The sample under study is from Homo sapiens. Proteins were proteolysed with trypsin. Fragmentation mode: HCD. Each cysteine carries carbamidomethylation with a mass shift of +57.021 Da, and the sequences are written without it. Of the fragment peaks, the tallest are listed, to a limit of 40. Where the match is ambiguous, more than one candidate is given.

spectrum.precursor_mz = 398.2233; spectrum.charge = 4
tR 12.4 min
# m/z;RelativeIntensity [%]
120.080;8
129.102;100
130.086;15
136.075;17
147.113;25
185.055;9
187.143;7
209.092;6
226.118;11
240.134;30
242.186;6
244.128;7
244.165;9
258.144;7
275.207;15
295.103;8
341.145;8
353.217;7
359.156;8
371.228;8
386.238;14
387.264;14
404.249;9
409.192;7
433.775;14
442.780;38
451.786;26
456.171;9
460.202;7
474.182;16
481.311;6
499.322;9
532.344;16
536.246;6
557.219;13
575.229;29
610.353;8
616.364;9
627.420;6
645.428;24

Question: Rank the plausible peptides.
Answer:
* DDKDTIEKLKEKK [very strong]

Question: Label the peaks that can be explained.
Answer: 129.102 -> y1-H2O, 130.086 -> y1-NH3, 147.113 -> y1, 240.134 -> internal EK-H2O, 242.186 -> internal KL, 244.128 -> internal DK, 258.144 -> internal EK, 275.207 -> y2, 341.145 -> b3-H2O, 353.217 -> internal IEK-H2O, 359.156 -> b3, 371.228 -> internal IEK, 386.238 -> y3-H2O, 387.264 -> y6++, 404.249 -> y3, 442.780 -> y7-H2O++, 451.786 -> y7++, 456.171 -> b4-H2O, 460.202 -> internal DKDT, 474.182 -> b4, 499.322 -> y8-H2O++, 532.344 -> y4, 557.219 -> b5-H2O, 575.229 -> b5, 616.364 -> y10++, 627.420 -> y5-H2O, 645.428 -> y5

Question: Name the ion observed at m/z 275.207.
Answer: m/z 275.207 represents y2, namely the last 2 residues (KK), charge 1+.